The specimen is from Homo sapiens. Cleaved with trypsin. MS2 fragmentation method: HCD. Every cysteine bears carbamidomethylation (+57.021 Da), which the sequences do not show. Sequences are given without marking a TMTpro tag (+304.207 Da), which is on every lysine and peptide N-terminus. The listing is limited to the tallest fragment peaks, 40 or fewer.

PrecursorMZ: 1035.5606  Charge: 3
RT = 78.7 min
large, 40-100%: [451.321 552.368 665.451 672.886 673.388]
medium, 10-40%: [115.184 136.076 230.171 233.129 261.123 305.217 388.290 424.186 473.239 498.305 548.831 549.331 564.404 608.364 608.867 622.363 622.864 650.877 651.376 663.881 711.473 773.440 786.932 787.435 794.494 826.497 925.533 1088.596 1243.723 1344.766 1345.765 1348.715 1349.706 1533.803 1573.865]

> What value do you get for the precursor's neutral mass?
3103.660 Da, from (m/z − 1.00728) × 3.

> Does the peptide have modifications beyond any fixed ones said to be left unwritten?
Modifications to report: none.

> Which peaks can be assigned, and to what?
  451.321 y1
  673.388 b6^2+ 13C
  552.368 y2
  672.886 b6^2+
  665.451 y3
  925.533 y5
  787.435 b8^2+ 13C
  261.123 PY internal
  794.494 y4
  663.881 b6-H2O^2+
  233.129 PY-CO internal
  622.864 b5^2+ 13C
  622.363 b5^2+
  1345.765 b6 13C
  549.331 b4^2+ 13C
  424.186 PYY internal
  1088.596 y6
  786.932 b8^2+
  1344.766 b6
  548.831 b4^2+
  1243.723 b5
  305.217 whole tag
  498.305 b3^2+
  136.076 Y immonium
  1348.715 y8

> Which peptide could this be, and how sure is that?
KEETFTPMPSPYYMELTK
Reliability: very high
Also possible: none

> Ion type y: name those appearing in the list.
y1, y2, y3, y4, y5, y6 and y8.